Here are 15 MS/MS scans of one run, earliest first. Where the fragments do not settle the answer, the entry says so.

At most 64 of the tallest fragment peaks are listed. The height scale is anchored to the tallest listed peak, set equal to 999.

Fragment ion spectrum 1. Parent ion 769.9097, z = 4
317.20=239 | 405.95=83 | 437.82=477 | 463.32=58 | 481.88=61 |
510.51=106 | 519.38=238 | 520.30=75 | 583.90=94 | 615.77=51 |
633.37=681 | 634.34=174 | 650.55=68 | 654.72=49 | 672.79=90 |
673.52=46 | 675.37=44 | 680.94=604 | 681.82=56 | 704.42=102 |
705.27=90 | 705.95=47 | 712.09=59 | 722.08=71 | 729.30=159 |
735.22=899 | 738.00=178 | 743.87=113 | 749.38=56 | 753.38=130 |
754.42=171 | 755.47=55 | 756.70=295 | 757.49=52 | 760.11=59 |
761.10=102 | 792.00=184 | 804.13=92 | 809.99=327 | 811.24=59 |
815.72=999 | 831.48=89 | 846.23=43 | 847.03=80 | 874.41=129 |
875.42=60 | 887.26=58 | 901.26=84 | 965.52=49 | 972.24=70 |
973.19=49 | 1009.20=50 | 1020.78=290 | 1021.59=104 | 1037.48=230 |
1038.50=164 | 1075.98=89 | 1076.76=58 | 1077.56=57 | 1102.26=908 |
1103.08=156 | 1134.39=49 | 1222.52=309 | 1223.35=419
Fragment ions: 463.32 y2; 633.37 y4; 317.20 y4++; 704.42 y5; 874.41 y7; 437.82 y7++; 972.24 y16++; 1020.78 y17++; 680.94 y17+++; 756.70 y20+++; 753.38 b6; 519.38 b10++; 965.52 b17++; 1009.20 b18++; 1102.26 b20++; 1222.52 b23++; 1037.48 b10 or b19++; 634.34 y4 isotope; 875.42 y7 isotope
Likeliest peptide: (tmt)-GPSGPQGP(ox)GGPP(ox)GPK(tmt)GNSGEP(ox)GAP(ox)GSK(tmt)
Estimated confidence: medium

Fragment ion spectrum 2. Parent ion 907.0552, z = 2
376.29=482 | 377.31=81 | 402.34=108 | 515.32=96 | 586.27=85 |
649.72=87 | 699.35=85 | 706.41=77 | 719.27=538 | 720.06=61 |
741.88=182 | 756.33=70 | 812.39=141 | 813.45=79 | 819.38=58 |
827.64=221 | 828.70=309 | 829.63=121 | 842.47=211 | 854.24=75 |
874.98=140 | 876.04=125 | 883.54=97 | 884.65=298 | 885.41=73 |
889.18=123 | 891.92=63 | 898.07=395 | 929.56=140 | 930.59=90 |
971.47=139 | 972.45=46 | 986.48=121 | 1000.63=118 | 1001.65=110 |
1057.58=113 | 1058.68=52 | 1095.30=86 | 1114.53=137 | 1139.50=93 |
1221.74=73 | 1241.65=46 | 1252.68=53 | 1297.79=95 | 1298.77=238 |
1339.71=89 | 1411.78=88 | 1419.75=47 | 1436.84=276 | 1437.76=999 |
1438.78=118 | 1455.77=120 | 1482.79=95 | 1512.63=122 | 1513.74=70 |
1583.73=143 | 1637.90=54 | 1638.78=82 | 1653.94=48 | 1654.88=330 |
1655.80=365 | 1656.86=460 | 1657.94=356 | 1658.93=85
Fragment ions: 376.29 y1; 812.39 y5; 883.54 y6; 1297.79 y8; 649.72 y8++; 706.41 y9++; 402.34 b2; 515.32 b3; 929.56 b5; 1000.63 b6; 1057.58 b7; 1436.84 b10; 719.27 b10++; 1419.75 b10-NH3; 377.31 y1 isotope; 813.45 y5 isotope; 930.59 b5 isotope; 1058.68 b7 isotope
Likeliest peptide: (tmt)-TAIGK(tmt)AGYTDK(tmt) picked at isotope +1
Estimated confidence: high

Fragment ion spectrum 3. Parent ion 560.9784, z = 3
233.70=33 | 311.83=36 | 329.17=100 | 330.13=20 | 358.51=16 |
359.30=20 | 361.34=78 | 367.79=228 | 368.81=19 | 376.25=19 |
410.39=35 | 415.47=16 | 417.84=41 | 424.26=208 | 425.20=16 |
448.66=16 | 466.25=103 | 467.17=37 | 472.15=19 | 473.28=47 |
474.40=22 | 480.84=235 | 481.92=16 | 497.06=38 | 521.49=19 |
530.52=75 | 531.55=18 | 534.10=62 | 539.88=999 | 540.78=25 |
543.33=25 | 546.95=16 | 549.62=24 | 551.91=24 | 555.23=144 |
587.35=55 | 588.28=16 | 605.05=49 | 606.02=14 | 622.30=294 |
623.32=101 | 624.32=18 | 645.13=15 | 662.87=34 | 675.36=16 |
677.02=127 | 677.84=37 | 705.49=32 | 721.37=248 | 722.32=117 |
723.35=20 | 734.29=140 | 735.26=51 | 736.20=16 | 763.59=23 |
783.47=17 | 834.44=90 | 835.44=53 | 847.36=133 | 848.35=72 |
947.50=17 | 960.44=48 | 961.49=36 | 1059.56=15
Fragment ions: 329.17 y3; 466.25 y4; 233.70 y4++; 622.30 y6; 311.83 y6++; 721.37 y7; 361.34 y7++; 834.44 y8; 417.84 y8++; 947.50 y9; 473.28 b3; 587.35 b4; 734.29 b5; 367.79 b5++; 847.36 b6; 424.26 b6++; 960.44 b7; 480.84 b7++; 1059.56 b8; 677.02 b11++; 705.49 b12++; 555.23 p-H2O+++; 467.17 y4 isotope; 588.28 b4 isotope; 623.32 y6 isotope; 722.32 y7 isotope; 735.26 b5 isotope; 835.44 y8 isotope; 848.35 b6 isotope; 961.49 b7 isotope
Likeliest peptide: (tmt)-AGN(deam)NM(ox)LLVGVHGPR
Estimated confidence: medium
Alternative assignments: (tmt)-AGNN(deam)M(ox)LLVGVHGPR (very low)

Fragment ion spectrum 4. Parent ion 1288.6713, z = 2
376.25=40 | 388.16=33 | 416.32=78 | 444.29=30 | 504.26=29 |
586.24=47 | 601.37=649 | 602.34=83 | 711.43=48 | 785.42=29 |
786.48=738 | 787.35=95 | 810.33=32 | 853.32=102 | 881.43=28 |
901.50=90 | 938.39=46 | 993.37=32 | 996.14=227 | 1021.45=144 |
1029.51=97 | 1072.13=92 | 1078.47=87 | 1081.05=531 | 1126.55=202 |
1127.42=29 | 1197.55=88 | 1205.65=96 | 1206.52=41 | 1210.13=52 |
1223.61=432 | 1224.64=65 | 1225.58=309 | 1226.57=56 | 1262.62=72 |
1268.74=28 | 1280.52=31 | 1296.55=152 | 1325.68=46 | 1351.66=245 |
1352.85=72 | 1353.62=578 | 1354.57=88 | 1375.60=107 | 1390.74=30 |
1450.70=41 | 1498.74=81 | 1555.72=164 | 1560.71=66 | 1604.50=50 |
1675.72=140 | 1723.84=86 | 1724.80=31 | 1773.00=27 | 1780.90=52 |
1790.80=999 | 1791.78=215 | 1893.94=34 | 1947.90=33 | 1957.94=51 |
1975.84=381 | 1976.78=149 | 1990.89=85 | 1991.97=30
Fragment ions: 376.25 y1; 504.26 y3; 601.37 y4; 786.48 y6; 901.50 y7; 1029.51 y9; 1126.55 y10; 1223.61 y11; 1351.66 y13; 1498.74 y14; 1555.72 y15; 1723.84 y17; 1780.90 y18; 1893.94 y19; 1990.89 y20; 996.14 y20++; 1081.05 y22++; 416.32 b2; 586.24 b4; 853.32 b7; 1021.45 b9; 1078.47 b10; 1225.58 b11; 1296.55 b12; 1353.62 b13; 1450.70 b14; 1675.72 b17; 1790.80 b18; 1975.84 b20; 711.43 y5-H2O; 1205.65 y11-H2O; 1262.62 y12-H2O; 938.39 y19-H2O++; 1072.13 y22-H2O++; 1957.94 b20-H2O; 388.16 a2; 993.37 a9; 1197.55 a11; 1325.68 a13; 1947.90 a20; 602.34 y4 isotope; 787.35 y6 isotope; 1127.42 y10 isotope; 1224.64 y11 isotope; 1226.57 b11 isotope; 1352.85 y13 isotope; 1354.57 b13 isotope; 1724.80 y17 isotope; 1791.78 b18 isotope; 1976.78 b20 isotope; 1991.97 y20 isotope
Likeliest peptide: (tmt)-GEP(ox)GPP(ox)GPAGFAGPPGADGQPGAK(tmt)
Estimated confidence: medium

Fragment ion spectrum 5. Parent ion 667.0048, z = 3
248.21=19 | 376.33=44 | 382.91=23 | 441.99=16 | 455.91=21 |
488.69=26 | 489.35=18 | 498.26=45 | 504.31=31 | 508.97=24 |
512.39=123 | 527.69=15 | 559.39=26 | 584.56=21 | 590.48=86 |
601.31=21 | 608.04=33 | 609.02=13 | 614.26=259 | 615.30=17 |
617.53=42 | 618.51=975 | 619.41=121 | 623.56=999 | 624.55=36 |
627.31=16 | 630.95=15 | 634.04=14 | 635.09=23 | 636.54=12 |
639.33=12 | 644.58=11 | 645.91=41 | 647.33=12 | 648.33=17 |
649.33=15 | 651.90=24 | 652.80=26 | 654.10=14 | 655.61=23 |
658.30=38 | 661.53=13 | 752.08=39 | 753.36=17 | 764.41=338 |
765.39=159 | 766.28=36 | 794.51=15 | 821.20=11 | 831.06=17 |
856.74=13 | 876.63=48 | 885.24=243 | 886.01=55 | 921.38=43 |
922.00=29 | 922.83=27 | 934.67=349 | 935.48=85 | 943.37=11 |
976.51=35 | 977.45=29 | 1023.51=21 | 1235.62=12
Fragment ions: 508.97 b8++; 559.39 b9++; 623.56 b10++; 752.08 b12++; 885.24 b14++; 934.67 b15++
Likeliest peptide: (tmt)-DGEVVSEATQ(deam)QQHEVL
Estimated confidence: very low
Alternative assignments: (tmt)-DGEVVSEATQQ(deam)QHEVL (very low)

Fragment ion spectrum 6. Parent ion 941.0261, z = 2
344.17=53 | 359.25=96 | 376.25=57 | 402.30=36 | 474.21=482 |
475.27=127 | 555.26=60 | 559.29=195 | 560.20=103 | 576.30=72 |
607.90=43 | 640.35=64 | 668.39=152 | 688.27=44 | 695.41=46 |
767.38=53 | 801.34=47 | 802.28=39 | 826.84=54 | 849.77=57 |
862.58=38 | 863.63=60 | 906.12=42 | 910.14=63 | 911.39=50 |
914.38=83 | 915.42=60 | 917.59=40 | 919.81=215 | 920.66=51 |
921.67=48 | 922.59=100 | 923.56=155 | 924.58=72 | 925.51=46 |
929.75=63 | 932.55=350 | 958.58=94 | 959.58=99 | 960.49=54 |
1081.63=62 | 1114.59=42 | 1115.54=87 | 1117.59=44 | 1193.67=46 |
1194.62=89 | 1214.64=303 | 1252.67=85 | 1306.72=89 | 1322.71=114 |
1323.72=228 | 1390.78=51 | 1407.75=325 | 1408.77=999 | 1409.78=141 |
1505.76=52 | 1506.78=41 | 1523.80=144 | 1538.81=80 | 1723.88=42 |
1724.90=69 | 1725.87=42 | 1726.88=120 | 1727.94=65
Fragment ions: 559.29 y5; 688.27 y6; 801.34 y7; 914.38 y8; 1114.59 y10; 1407.75 y13; 359.25 b1; 474.21 b2; 767.38 b5; 1193.67 b9; 1322.71 b10; 1390.78 y13-NH3; 695.41 y13-H2O++; 1505.76 y14-NH3; 475.27 b2 isotope; 915.42 y8 isotope; 1506.78 y14-NH3 isotope
Likeliest peptide: (tmt)-EN(deam)GVHSLIIEPVTSR
Estimated confidence: high

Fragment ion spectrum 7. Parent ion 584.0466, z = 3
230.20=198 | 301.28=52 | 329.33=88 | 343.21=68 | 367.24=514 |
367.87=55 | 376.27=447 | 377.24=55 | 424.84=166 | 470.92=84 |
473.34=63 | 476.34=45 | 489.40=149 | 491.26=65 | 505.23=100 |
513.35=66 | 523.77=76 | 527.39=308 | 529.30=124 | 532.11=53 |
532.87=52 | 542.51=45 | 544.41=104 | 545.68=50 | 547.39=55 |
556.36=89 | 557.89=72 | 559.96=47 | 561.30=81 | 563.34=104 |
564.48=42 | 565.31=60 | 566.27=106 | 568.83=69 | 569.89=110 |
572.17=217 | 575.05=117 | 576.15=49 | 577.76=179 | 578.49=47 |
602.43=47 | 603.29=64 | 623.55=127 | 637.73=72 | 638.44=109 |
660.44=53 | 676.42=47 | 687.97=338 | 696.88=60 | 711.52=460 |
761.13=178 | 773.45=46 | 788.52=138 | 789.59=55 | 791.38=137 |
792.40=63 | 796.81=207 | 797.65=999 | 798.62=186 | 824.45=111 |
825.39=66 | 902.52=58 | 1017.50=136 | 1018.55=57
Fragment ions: 376.27 y1; 367.24 y2++; 424.84 y3++; 489.40 y4++; 602.43 y6++; 711.52 y8++; 329.33 b1; 476.34 b2; 547.39 b3; 660.44 b4; 773.45 b5; 902.52 b6; 1017.50 b7; 687.97 b8++; 529.30 b3-H2O; 301.28 a1; 377.24 y1 isotope; 1018.55 b7 isotope
Likeliest peptide: (tmt)-VFAILEN(deam)K(tmt)K(tmt)
Estimated confidence: high

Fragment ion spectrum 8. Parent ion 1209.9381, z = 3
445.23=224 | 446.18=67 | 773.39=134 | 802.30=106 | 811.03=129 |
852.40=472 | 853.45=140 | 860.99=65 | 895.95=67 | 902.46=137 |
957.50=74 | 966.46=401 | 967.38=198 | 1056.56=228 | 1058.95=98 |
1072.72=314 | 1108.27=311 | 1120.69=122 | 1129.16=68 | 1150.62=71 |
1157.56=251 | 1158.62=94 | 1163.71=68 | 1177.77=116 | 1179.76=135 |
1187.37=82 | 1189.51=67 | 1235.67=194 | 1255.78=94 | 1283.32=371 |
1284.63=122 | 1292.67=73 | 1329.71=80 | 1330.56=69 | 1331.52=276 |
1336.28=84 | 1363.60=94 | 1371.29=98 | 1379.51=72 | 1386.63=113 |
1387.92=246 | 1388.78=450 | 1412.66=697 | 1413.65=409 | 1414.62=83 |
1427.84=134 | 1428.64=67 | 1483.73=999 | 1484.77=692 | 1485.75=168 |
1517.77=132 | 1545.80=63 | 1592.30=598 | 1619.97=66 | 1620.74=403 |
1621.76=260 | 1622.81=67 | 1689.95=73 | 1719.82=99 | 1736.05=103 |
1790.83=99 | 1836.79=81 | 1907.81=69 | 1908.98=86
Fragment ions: 445.23 y4; 773.39 y8; 957.50 y10; 1056.56 y11; 1157.56 y12; 1329.71 y14; 1386.63 y15; 1483.73 y16; 1620.74 y17; 811.03 y17++; 1719.82 y18; 1790.83 y19; 895.95 y19++; 1108.27 y23++; 1331.52 y27++; 1387.92 y28++; 1545.80 y31++; 852.40 b5; 966.46 b6; 1412.66 b10; 1836.79 b14; 1907.81 b15; 1072.72 b17++; 1235.67 b21++; 1371.29 b24++; 1427.84 b25++; 1163.71 y24-H2O++; 446.18 y4 isotope; 853.45 b5 isotope; 967.38 b6 isotope; 1158.62 y12 isotope; 1330.56 y14 isotope; 1413.65 b10 isotope; 1621.76 y17 isotope; 1908.98 b15 isotope
Likeliest peptide: (tmt)-C(cam)FSIDNPGYEPEVVAVHPGGDTVAIGGVDGNVR picked at isotope +1
Estimated confidence: low
Alternative assignments: (tmt)-C(cam)FSIDN(deam)PGYEPEVVAVHPGGDTVAIGGVDGNVR (very low)

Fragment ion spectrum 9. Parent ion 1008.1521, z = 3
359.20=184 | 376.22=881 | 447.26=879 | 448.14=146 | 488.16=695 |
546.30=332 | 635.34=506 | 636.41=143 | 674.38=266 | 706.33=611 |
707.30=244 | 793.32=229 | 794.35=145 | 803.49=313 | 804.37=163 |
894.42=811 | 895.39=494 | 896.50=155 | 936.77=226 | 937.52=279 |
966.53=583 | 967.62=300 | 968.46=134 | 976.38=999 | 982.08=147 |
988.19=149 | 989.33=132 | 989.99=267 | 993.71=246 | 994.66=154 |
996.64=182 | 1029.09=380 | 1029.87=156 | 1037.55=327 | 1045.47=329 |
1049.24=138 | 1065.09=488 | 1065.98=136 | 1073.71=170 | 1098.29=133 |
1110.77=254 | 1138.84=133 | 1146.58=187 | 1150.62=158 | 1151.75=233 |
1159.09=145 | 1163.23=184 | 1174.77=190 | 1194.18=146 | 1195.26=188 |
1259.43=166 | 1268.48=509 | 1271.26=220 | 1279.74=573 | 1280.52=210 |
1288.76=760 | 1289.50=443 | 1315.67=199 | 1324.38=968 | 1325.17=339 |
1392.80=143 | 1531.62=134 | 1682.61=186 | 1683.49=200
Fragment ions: 376.22 y1; 447.26 y2; 546.30 y3; 674.38 y4; 803.49 y5; 966.53 y6; 1037.55 y7; 1150.62 y8; 1279.74 y9; 1392.80 y10; 989.99 y15++; 1065.09 y16++; 1159.09 y18++; 1268.48 y20++; 359.20 b1; 488.16 b2; 635.34 b3; 706.33 b4; 793.32 b5; 894.42 b6; 1045.47 b7; 936.77 b14++; 993.71 b15++; 1029.09 b16++; 1110.77 b17++; 1288.76 b20++; 1324.38 b21++; 448.14 y2 isotope; 636.41 b3 isotope; 707.30 b4 isotope; 794.35 b5 isotope; 804.37 y5 isotope; 895.39 b6 isotope; 967.62 y6 isotope
Likeliest peptide: (tmt)-EEFASTC(triox)PDDEEIELAYEQVAK(tmt)
Estimated confidence: fairly high

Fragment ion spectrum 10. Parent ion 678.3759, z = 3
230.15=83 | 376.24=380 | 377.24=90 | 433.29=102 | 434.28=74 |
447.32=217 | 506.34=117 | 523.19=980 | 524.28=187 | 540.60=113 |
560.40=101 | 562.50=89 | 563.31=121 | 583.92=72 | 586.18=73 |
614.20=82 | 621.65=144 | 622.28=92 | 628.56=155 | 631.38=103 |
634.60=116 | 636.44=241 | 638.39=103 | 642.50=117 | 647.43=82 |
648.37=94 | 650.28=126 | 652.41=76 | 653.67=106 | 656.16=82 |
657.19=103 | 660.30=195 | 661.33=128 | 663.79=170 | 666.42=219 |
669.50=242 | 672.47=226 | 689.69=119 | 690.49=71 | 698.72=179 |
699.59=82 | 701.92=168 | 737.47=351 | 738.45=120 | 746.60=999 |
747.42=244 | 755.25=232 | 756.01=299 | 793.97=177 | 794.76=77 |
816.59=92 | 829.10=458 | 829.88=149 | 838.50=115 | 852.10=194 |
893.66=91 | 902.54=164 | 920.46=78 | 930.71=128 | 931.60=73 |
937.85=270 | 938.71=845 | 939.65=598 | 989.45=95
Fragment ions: -
Likeliest peptide: unassigned

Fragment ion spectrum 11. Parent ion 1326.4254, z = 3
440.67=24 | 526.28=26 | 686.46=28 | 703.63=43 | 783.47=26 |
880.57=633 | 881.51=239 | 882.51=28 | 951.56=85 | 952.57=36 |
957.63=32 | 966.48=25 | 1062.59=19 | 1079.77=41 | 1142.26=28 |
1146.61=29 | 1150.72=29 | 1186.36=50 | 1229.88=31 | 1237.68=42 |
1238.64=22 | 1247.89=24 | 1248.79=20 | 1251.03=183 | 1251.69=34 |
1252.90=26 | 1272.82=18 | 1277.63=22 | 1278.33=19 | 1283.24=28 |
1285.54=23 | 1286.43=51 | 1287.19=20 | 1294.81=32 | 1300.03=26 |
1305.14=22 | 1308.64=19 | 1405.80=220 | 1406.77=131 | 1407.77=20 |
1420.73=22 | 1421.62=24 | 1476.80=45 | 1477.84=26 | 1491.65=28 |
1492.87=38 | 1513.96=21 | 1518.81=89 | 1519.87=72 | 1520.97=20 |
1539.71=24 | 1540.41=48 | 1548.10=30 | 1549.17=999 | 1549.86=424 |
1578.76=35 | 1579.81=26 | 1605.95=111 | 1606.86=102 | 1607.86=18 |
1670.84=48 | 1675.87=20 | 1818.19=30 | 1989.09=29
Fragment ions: 686.46 y5; 783.47 y6; 880.57 y7; 951.56 y8; 1079.77 y9; 1150.72 y10; 1237.68 y11; 1476.80 y14; 1675.87 y16; 1989.09 y19; 1186.36 y23++; 1146.61 b10; 1518.81 b14; 1605.95 b15; 1251.03 b24++; 1549.17 b31++; 1142.26 b22-H2O++; 1405.80 y13 or b13; 881.51 y7 isotope; 952.57 y8 isotope; 1238.64 y11 isotope; 1477.84 y14 isotope; 1519.87 b14 isotope; 1606.86 b15 isotope
Likeliest peptide: (tmt)-LPPGVDPAAVTSALSPEGVLSIQAAPASAQAPPPAAAK(tmt) picked at isotope +1
Estimated confidence: high

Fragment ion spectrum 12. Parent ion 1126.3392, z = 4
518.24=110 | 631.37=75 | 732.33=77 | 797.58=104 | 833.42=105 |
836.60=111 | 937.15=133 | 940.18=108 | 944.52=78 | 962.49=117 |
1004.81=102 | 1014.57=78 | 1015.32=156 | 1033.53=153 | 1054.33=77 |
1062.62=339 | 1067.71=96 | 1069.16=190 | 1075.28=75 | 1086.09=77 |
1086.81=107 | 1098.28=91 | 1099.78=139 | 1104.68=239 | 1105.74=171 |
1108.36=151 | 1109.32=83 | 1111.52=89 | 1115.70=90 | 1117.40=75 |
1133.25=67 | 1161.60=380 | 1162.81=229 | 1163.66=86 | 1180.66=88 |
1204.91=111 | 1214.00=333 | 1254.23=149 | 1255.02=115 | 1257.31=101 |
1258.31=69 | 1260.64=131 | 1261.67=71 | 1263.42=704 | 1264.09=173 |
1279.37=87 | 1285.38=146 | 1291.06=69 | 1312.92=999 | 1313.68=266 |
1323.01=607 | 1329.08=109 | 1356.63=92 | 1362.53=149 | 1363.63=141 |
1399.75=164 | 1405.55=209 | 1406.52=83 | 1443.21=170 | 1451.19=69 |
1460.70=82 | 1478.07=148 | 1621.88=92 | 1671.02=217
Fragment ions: 518.24 y4; 631.37 y5; 732.33 y6; 833.42 y7; 962.49 y8; 1033.53 y9; 1104.68 y10; 1161.60 y11; 1260.64 y12; 1460.70 y14; 1004.81 b12++; 1069.16 b13++; 1214.00 b16++; 1263.42 b17++; 1312.92 b18++; 1478.07 b21++; 1671.02 b25++; 944.52 y8-H2O; 1105.74 y10 isotope; 1261.67 y12 isotope
Likeliest peptide: (tmt)-EELDK(tmt)YWSQQIEESTTVVTTQSAEVGAAETTLTELR picked at isotope +1
Estimated confidence: fairly high

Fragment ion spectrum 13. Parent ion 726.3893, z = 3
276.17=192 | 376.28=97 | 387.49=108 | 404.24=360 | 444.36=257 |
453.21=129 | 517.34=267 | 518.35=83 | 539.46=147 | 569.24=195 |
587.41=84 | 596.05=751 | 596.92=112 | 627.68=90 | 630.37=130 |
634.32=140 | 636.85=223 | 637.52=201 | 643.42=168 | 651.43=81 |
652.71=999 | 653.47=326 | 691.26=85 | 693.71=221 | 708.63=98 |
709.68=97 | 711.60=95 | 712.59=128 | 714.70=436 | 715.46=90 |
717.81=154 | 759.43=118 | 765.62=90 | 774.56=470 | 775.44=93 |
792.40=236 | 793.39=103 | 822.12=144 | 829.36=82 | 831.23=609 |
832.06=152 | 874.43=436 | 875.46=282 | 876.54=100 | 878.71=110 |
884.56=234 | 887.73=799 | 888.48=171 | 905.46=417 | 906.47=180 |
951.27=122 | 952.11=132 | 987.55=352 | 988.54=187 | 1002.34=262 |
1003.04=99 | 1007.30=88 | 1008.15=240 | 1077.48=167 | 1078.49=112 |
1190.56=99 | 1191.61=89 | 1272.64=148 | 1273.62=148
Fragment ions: 276.17 y2; 404.24 y3; 517.34 y4; 630.37 y5; 759.43 y6; 874.43 y7; 987.55 y8; 1272.64 y11; 636.85 y11++; 693.71 y12++; 634.32 b4; 691.26 b5; 792.40 b6; 905.46 b7; 1077.48 b9; 539.46 b9++; 1190.56 b10; 596.05 b10++; 652.71 b11++; 774.56 b13++; 831.23 b14++; 887.73 b15++; 643.42 b11-H2O++; 765.62 b13-H2O++; 822.12 b14-H2O++; 518.35 y4 isotope; 793.39 b6 isotope; 875.46 y7 isotope; 906.47 b7 isotope; 988.54 y8 isotope; 1078.49 b9 isotope; 1191.61 b10 isotope; 1273.62 y11 isotope
Likeliest peptide: (tmt)-SMGEGTIN(deam)GLLDELLQTR
Estimated confidence: fairly high

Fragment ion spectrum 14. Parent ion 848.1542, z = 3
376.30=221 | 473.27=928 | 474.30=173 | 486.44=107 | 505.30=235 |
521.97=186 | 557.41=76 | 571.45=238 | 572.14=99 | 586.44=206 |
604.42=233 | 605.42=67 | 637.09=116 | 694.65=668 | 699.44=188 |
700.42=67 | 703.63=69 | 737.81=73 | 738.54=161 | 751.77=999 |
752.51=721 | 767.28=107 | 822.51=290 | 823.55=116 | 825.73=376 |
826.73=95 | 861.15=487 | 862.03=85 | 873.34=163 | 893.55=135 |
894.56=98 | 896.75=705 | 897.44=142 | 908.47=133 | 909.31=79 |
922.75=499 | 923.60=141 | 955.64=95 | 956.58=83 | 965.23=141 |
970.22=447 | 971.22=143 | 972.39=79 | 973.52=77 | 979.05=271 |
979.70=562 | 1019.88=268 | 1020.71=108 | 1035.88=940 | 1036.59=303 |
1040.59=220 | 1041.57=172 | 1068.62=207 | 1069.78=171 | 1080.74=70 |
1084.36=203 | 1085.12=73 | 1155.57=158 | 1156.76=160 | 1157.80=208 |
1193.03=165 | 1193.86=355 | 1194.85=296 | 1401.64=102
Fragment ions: 376.30 y1; 505.30 y2; 604.42 y3; 822.51 y5; 893.55 y6; 1040.59 y7; 1155.57 y8; 1401.64 y10; 965.23 y13++; 486.44 b4++; 521.97 b5++; 571.45 b6++; 637.09 b7++; 694.65 b8++; 751.77 b9++; 825.73 b10++; 861.15 b11++; 896.75 b12++; 970.22 b13++; 1019.88 b14++; 1084.36 b15++; 473.27 a2; 586.44 a3 or y3-H2O; 605.42 y3 isotope; 823.55 y5 isotope; 894.56 y6 isotope; 1041.57 y7 isotope
Likeliest peptide: (tmt)-E(me)QLK(tmt)AVMDDFAAFVEK(tmt)
Estimated confidence: fairly high

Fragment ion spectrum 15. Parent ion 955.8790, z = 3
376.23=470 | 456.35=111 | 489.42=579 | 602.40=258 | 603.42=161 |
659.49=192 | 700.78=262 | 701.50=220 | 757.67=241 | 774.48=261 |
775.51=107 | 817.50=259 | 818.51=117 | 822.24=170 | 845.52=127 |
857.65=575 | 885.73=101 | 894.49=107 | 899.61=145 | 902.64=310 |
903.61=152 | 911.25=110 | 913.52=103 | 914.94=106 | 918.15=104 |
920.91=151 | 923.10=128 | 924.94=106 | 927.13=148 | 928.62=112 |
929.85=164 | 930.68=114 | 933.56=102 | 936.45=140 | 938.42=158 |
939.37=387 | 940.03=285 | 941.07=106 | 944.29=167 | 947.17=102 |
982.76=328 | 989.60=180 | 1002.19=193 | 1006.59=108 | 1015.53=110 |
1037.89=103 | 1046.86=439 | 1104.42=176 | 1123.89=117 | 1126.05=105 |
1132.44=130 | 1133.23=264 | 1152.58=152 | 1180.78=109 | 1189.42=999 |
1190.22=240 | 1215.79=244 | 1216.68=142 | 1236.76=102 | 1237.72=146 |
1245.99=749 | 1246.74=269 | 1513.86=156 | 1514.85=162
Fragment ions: 376.23 y1; 489.42 y2; 602.40 y3; 659.49 y4; 774.48 y5; 845.52 y6; 902.64 y7; 989.60 y8; 1152.58 y9; 456.35 b2; 817.50 b5; 1015.53 b7; 1215.79 b9; 1513.86 b12; 757.67 b12++; 822.24 b13++; 857.65 b14++; 939.37 b15++; 982.76 b16++; 1046.86 b18++; 1104.42 b19++; 1189.42 b21++; 1245.99 b22++; 1002.19 b17-H2O++; 1236.76 b22-H2O++; 775.51 y5 isotope; 818.51 b5 isotope; 903.61 y7 isotope; 1216.68 b9 isotope; 1514.85 b12 isotope
Likeliest peptide: (tmt)-IITM(ox)LPTSINAIEAYSGAN(deam)GILK(tmt)
Estimated confidence: fairly high

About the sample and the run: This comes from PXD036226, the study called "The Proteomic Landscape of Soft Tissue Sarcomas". The sample was taken from Homo sapiens. Recorded for this sample: material: formalin-fixed paraffin-embedded tumour tissue; clinical group: soft tissue sarcoma; mixed: 10 sarcoma patient samples plus pooled reference; fraction: high-pH fraction 04. Cleavage enzyme: trypsin. These are CID spectra acquired on Orbitrap Fusion Lumos. Fragment m/z values are accurate only to about 0.5.